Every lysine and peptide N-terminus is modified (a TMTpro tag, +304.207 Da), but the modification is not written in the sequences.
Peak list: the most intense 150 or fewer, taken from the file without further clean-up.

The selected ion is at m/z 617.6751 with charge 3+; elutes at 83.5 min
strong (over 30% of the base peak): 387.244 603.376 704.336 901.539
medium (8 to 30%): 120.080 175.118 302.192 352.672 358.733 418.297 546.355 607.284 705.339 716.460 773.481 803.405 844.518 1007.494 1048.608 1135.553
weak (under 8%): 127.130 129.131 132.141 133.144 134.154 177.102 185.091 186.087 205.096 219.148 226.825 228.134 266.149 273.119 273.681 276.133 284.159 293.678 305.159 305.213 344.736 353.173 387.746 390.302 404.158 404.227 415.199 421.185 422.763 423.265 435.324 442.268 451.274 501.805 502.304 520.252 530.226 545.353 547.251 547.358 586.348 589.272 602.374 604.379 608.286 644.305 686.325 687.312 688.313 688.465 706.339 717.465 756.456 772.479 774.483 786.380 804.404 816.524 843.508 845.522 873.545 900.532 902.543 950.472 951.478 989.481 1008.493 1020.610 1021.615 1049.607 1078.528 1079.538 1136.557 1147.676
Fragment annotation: imm(F) 120.080 | tag reporter 127.130 | tag reporter 129.131 | tag reporter 132.141 | tag reporter 133.144 | tag reporter 134.154 | y1 175.118 | int GF-CO 177.102 | int PS 185.091 | int QG 186.087 | int GF 205.096 | int GLG 228.134 | int VPS-H2O 266.149 | y2-NH3 273.119 | int AGF 276.133 | int VPS 284.159 | tag ion 305.213 | y6++ 352.672 | y6++ iso1 353.173 | a1 390.302 | y3-NH3 404.158 | int PSVM 415.199 | b1 418.297 | y3 421.185 | y4 520.252 | int PSVMD 530.226 | b2 546.355 | b2 iso1 547.358 | b3-NH3 586.348 | y5-H2O 589.272 | b3 603.376 | b3 iso1 604.379 | y5 607.284 | y5 iso1 608.286 | y6-H2O 686.325 | y6-NH3 687.312 | y6-NH3 iso1 688.313 | a4 688.465 | y6 704.336 | y6 iso1 705.339 | y6 iso2 706.339 | b4 716.460 | b4 iso1 717.465 | b5-NH3 756.456 | b5 773.481 | b5 iso1 774.483 | y7-NH3 786.380 | y7 803.405 | y7 iso1 804.404 | a6 816.524 | b6 844.518 | b6 iso1 845.522 | a7 873.545 | b7 901.539 | b7 iso1 902.543 | y8 950.472 | y8 iso1 951.478 | y9-H2O 989.481 | y9 1007.494 | y9 iso1 1008.493 | a8 1020.610 | a8 iso1 1021.615 | b8 1048.608 | b8 iso1 1049.607 | y10 1078.528 | y10 iso1 1079.538 | y11 1135.553 | y11 iso1 1136.557 | b9 1147.676
ID: IQGLGAGFVPSVMDR - almost certain
Modified residues: only the fixed ones
Formula: C76[13C]7H136N20[15N]2O23S
Theoretical neutral mass: 1850.0045 Da
Error: -0.6 ppm
Matched intensity: 84%
Source protein: cysteine synthase (Bd1710, Q6MMC6)
Location: 220-234
Protein's organism: Bdellovibrio bacteriovorus
Stretches of unproven order: M13-D14

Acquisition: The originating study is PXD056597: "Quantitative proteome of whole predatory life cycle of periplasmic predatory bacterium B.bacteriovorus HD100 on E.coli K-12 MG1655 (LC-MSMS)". Sampled organism(s): Bdellovibrio bacteriovorus HD100. The sample: strain: HD100 and K-12 MG1655; material: cell pellet; genotype: wild type; medium: Ca/HEPES buffer. Enzyme used for proteolysis: trypsin. Tandem mass spectra were obtained on Orbitrap Fusion Lumos.